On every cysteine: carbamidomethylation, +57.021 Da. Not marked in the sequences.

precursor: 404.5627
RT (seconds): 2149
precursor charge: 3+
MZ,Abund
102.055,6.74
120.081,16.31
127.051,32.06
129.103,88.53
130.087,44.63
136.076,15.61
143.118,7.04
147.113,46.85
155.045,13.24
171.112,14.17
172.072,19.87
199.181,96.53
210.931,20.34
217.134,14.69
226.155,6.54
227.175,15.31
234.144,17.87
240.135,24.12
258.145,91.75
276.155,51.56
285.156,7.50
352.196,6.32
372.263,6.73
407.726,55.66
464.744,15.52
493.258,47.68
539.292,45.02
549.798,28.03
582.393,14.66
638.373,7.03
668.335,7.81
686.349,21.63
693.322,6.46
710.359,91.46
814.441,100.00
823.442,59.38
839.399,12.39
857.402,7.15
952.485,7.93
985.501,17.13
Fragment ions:
102.055	imm E
129.103	y1-H2O
130.087	y1-NH3
143.118	internal LG-CO
147.113	y1
171.112	internal LG
172.072	internal GN
199.181	a2
227.175	b2
258.145	y2-H2O
276.155	y2
285.156	internal LGN
407.726	y7²⁺
464.744	y8²⁺
493.258	y9²⁺
539.292	internal PLRGD
549.798	y10²⁺
668.335	internal PLRGDE
814.441	y7
985.501	y9
Candidate: ILGNPLRGDEK, probability 99%
PTMs: none; Elemental formula: C52H90N16O17; Calculated monoisotopic mass: 1210.6670 Da; Precursor error: -0.6 ppm; Bonds covered: 6 of 10; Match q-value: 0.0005; Organism: Clostridioides difficile; Stretches of unproven order: P5-D9

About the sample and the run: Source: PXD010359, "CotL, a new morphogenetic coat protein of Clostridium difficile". The specimen is from Clostridioides difficile 630. Conditions of this sample: strain: 630; material: spores; extract: total spore proteins, urea 8 M. Proteolysis was carried out with trypsin. Spectra from Q Exactive HF, fragmentation method HCD.